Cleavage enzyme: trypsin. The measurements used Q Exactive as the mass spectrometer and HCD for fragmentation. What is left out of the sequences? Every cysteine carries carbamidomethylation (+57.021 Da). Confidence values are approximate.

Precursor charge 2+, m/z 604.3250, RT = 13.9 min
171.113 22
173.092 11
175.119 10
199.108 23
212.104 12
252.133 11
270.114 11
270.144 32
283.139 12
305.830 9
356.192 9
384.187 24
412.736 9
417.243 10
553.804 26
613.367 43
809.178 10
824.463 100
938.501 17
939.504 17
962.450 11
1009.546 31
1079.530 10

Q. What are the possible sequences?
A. TPANPNPVNGVK
Confidence in the match: high
Other candidates: nothing close

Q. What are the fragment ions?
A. 824.463 [y8], 613.367 [y6], 270.144 [b3], 1009.546 [y10], 553.804 [y11++], 384.187 [b4], 199.108 [b2], 171.113 [a2], 939.504 [y9 M+1], 938.501 [y9], 283.139 [internal PAN], 212.104 [internal NP], 252.133 [b3-H2O], 417.243 [y4], 356.192 [a4], 412.736 [y8++]